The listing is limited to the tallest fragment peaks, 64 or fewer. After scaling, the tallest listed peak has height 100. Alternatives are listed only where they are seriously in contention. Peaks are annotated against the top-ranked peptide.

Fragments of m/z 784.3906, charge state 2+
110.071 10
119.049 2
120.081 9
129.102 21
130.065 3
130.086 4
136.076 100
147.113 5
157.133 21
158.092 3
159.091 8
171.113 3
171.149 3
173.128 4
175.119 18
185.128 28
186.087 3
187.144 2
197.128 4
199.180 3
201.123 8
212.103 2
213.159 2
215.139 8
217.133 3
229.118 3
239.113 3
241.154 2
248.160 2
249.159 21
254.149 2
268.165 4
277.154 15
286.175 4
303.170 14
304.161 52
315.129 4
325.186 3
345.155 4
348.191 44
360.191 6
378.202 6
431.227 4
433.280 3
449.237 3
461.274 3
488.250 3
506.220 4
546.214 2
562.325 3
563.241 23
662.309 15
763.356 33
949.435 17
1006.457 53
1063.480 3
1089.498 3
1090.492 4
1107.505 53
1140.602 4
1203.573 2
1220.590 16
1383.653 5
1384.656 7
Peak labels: 175.12 (y1 +R) | 304.16 (y2 +E) | 506.22 (y4 +SD) | 563.24 (y5 +G) | 662.31 (y6 +V) | 763.36 (y7 +T) | 949.44 (y8 +W) | 1006.46 (y9 +G) | 1107.51 (y10 +T) | 1220.59 (y11 +L) | 1383.65 (y12 +Y) | 185.13 (b2 +AL) | 348.19 (b3 +Y) | 461.27 (b4 +L) | 562.33 (b5 +T) | 158.09 (y1-NH3) | 546.21 (y5-NH3) | 1089.50 (y10-H2O) | 157.13 (a2) | 433.28 (a4) | 173.13 (internal-TV-CO) | 187.14 (internal-LT-CO) | 197.13 (internal-LT-H2O) | 201.12 (internal-TV) | 215.14 (internal-LT) | 249.16 (internal-LY-CO) | 277.15 (internal-LY) | 345.16 (internal-TGW) | 360.19 (internal-YLT-H2O) | 378.20 (internal-YLT) | 136.08 (Y immonium) | 159.09 (W immonium) | 1384.66 (y12 isotope)
Potential peptides:
#1 ALYLTGWTVGSDER 99%
Formula: C70H106N18O23 | Intensity explained: 81% | Backbone bonds with an ion: 11 of 13 | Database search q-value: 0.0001 | Observed mass: 1566.767 Da

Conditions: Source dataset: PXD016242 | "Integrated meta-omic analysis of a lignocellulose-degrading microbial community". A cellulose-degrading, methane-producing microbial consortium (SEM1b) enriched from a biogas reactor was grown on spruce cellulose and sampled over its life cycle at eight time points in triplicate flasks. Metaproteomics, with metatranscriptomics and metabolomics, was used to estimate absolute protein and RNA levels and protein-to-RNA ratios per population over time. Sample conditions: organism: SEM1b microbial consortium (Ruminiclostridium thermocellum, Coprothermobacter proteolyticus, Methanothermobacter thermautotrophicus and others); material: cells from culture; medium: spruce cellulose medium; time: 18 h. enzyme=trypsin. Instrument: Q Exactive; fragmentation: HCD.